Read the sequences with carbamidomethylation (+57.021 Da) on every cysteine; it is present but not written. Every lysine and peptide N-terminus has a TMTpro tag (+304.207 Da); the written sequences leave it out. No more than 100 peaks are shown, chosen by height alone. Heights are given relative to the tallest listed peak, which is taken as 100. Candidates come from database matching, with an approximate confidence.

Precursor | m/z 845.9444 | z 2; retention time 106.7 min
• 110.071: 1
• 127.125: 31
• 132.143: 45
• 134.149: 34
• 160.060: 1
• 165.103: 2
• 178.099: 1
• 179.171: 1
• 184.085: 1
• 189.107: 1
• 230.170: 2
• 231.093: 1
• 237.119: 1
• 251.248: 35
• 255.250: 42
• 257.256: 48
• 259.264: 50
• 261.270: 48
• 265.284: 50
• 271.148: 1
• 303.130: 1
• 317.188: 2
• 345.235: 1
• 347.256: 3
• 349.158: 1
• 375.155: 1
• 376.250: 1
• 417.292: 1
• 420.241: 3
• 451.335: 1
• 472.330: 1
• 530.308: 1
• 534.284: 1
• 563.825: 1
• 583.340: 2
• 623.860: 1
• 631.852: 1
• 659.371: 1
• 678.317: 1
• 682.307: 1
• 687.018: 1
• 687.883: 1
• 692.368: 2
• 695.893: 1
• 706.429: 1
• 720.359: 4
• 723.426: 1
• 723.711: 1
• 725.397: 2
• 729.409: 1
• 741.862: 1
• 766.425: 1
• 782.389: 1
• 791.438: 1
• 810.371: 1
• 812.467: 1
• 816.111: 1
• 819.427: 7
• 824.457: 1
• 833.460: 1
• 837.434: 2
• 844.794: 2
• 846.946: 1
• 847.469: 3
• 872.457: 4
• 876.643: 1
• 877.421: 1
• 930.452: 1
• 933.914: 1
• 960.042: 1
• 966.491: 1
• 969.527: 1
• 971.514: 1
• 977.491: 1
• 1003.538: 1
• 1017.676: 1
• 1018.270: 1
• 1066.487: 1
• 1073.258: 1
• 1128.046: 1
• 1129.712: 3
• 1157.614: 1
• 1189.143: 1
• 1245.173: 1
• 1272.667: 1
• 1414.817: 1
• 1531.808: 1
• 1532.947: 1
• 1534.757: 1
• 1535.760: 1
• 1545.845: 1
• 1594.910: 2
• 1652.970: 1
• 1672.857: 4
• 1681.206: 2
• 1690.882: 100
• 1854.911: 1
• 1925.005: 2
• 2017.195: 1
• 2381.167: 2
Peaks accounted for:
  725.40 y_4
  872.46 y_5
  971.51 y_6
  1157.61 y_7
  420.24 b_1
  534.28 b_2
  720.36 b_3
  819.43 b_4
  966.49 b_5
  692.37 a_3
  791.44 a_4
  837.43 precursor-NH3^2
  1690.88 precursor
  127.13 reporter ion
  132.14 reporter ion
  134.15 reporter ion
Best hit: DNWVFCGGK [highly likely, 90%]
Modifications: only the fixed ones | Monoisotopic mass: 1689.8794 Da | Backbone bonds with an ion: 5 of 8 | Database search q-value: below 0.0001 | Taxon: Cricetulus griseus | Order taken from the database: C6-K9

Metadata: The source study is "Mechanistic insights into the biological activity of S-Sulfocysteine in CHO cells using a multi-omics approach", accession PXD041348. The sample was taken from Cricetulus griseus. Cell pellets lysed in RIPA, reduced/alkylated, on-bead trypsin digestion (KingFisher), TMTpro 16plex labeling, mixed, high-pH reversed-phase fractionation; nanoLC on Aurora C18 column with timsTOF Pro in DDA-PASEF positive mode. Sample details: run type: fraction series; strain: CHO-K1 GS; material: cells; extract: tryptic peptides, high pH reversed-phase fraction; fraction: fraction 4. Proteins were cut into peptides with trypsin. What were the spectra measured on? timsTOF Pro.